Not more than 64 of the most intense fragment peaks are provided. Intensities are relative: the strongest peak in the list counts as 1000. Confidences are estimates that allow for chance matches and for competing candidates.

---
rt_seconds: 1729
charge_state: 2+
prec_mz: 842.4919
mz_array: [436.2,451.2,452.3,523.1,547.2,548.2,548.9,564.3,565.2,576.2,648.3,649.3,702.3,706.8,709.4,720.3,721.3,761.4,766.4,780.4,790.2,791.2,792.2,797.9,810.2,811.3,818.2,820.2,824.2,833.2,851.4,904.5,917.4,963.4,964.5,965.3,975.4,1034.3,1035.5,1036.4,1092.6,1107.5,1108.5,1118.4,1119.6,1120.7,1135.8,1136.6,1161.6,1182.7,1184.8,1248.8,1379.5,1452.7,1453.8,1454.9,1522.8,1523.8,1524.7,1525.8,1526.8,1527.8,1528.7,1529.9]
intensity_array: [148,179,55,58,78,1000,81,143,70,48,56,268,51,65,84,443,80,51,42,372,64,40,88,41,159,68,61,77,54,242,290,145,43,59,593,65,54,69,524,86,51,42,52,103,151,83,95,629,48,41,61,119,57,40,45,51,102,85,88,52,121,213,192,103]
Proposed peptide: [+304.2054]-MSWAAIATPK[+304.2054] [near certain, 99%]
Elemental formula: C63[13C]14H126N18[15N]2O19S; Calculated monoisotopic mass: 1682.9639 Da; Error: +3.2 ppm; Explained intensity: 60%; Cleavages seen: 9 of 9; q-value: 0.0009; Protein's organism: Saccharomyces cerevisiae
Matched peaks: 436.2 -> b1 | 451.2 -> y1 | 452.3 -> y1 isotope | 523.1 -> b2 | 548.2 -> y2 | 649.3 -> y3 | 709.4 -> b3 | 720.3 -> y4 | 721.3 -> y4 isotope | 780.4 -> b4 | 851.4 -> b5 | 904.5 -> y6 | 964.5 -> b6 | 965.3 -> b6 isotope | 975.4 -> y7 | 1035.5 -> b7 | 1036.4 -> b7 isotope | 1108.5 -> a8 | 1136.6 -> b8 | 1161.6 -> y8 | 1248.8 -> y9

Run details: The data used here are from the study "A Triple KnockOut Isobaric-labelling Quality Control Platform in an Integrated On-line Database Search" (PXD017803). Sample species: Saccharomyces cerevisiae. Digestion protease: trypsin. The method of fragmentation was CID. Low-resolution MS/MS; allow 0.5 m/z on fragment masses.